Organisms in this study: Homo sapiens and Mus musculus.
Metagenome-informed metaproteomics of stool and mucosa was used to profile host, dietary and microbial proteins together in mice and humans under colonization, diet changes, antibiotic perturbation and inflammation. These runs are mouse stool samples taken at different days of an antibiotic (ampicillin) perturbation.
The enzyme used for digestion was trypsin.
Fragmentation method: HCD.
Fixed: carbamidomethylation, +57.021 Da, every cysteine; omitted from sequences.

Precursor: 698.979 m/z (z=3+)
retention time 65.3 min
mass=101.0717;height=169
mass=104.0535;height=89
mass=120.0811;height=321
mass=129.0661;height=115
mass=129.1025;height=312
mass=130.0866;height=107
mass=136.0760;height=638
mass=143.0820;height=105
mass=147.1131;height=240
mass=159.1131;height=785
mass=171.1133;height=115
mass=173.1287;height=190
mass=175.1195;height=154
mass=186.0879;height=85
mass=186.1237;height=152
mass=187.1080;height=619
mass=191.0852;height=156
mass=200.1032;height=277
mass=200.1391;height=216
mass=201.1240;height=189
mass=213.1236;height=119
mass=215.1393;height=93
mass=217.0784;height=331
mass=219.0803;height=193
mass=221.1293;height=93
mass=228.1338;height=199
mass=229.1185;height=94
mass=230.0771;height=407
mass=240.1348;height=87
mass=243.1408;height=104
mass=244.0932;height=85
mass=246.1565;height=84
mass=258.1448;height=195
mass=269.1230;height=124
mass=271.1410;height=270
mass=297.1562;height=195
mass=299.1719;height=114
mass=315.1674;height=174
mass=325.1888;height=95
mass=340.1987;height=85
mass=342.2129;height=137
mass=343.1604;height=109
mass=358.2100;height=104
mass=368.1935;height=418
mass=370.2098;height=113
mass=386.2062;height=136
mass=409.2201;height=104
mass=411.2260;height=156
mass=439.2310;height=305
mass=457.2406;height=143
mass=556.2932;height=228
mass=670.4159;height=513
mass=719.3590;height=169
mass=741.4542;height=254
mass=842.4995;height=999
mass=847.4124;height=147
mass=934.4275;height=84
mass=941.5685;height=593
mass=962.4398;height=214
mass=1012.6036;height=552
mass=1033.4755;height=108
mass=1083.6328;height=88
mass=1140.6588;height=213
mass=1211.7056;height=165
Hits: {"DNLEANYQNADQYFYAR": "99%"}
Modified residues: none
Chemical formula: C92H127N25O32
Share of listed intensity explained: 21%
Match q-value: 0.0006
Protein: Serum amyloid A-4 protein (Saa4, P31532)
Position in protein: 41-57
Observed mass: 2093.915 Da
Residues the ladder does not order: D1-N2, E4-N9
Assignments: 101.0717 = Q immonium, 120.0811 = F immonium, 136.0760 = Y immonium, 175.1195 = y1, 230.0771 = b2, 246.1565 = y2, 315.1674 = a3, 343.1604 = b3, 409.2201 = y3, 556.2932 = y4, 719.3590 = y5, 847.4124 = y6, 962.4398 = y7, 1033.4755 = y8